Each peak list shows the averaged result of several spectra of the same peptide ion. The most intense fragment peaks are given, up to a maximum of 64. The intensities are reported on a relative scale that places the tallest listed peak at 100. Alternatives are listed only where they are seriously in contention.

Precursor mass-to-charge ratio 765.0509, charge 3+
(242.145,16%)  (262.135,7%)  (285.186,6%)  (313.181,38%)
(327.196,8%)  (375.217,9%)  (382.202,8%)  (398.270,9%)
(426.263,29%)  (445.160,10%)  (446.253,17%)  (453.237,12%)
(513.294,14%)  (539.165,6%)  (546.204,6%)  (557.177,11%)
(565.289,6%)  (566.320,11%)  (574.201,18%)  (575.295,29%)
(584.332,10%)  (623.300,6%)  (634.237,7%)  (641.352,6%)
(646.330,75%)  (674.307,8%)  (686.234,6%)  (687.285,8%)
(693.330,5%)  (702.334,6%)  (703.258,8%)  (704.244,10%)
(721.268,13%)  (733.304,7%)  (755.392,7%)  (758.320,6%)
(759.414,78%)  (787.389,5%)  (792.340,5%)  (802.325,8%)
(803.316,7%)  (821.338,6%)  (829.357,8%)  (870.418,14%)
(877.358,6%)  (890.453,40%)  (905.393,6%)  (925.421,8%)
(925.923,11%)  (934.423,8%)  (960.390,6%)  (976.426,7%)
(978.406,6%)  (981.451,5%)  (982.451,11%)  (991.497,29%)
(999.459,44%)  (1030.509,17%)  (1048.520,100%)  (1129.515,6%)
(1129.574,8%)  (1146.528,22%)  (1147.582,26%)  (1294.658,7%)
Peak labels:
y(2) +DK	262.135
y(3) +I	375.217
y(4) +A	446.253
y(5) +E	575.295
y(6) +A	646.330
y(7) +I	759.414
y(8) +M	890.453
y(9) +T	991.497
y(10) +G	1048.520
y(11) +V	1147.582
y(12) +F	1294.658
y(18)++	934.423
b(3) +AVA	242.145
b(4) +A	313.181
b(5) +I	426.263
b(6) +S	513.294
b(7) +A	584.332
b(8) +G	641.352
b(9) +N	755.392
b(10) +D	870.418
b(11) +E	999.459
b(12) +F	1146.528
y(10)-H2O	1030.509
y(11)-H2O	1129.574
y(11)-H2O++	565.289
y(18)-H2O++	925.421
y(18)-NH3++	925.923
b(7)-H2O	566.320
b(11)-H2O	981.451
a(4)	285.186
a(5)	398.270
Top hit: AVAAISAGNDEFVGTMIAEAIDK
Estimated confidence: very strong, 99%
Calculated monoisotopic mass: 2292.1308 Da; Stretches of unproven order: A1-A3, D22-K23

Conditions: Sampled organism(s): Zea mays. Fragmented using CID.